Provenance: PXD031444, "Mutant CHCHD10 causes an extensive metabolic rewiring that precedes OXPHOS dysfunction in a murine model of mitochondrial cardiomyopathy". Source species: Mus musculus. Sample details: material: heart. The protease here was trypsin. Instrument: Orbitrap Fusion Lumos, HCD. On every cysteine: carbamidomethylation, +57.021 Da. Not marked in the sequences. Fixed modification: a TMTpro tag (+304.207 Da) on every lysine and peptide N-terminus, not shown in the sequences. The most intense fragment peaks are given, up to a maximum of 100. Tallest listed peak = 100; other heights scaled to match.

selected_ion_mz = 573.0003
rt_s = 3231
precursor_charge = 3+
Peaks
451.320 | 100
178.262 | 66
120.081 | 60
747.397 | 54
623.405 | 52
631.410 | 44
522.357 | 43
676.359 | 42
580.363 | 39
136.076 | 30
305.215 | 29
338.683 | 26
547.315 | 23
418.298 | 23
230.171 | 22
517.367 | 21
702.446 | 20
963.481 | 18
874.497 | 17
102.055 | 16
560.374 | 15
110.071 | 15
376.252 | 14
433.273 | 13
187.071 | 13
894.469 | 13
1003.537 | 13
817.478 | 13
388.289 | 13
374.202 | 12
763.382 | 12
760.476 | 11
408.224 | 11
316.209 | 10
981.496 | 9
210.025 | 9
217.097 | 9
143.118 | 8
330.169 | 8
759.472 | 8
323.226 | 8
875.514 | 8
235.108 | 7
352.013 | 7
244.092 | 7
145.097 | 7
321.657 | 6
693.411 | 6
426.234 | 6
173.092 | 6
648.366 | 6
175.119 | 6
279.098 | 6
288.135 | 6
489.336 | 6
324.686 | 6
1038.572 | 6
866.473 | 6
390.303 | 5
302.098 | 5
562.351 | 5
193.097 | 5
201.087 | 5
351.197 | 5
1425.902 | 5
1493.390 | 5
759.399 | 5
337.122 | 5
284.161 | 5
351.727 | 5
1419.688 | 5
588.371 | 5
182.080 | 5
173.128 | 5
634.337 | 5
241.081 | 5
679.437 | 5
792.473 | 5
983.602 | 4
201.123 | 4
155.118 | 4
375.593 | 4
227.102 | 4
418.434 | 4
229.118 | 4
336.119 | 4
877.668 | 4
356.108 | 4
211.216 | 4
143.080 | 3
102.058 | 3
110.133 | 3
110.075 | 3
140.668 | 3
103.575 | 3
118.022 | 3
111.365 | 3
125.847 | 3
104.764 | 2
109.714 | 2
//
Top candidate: QNEAFSLTAK
Assignment confidence: 0.99
Mods: only the fixed ones
Calculated monoisotopic mass: 1715.9703 Da
Mass error: +5.1 ppm
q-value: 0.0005
From protein: Complement C3 (C3, P01027)
Location: 1326-1335
Taxon: Mus musculus
Stretches of unproven order: none
Matched peaks:
| m/z | ion |
|---|---|
| 102.055 | Imm-E |
| 120.081 | Imm-F |
| 305.215 | intact tag |
| 433.273 | b1 |
| 451.320 | y1 |
| 522.357 | y2 |
| 547.315 | b2 |
| 623.405 | y3 |
| 648.366 | a3 |
| 676.359 | b3 |
| 747.397 | b4 |
| 866.473 | a5 |
| 894.469 | b5 |
| 963.481 | b6-H2O |
| 981.496 | b6 |
Looks chimeric with: ALAAAGYDVEK (3+), giving b2 489.336, b3 560.374, y2 580.363, b4 631.410, y3 679.437, b5 702.446, b6 759.472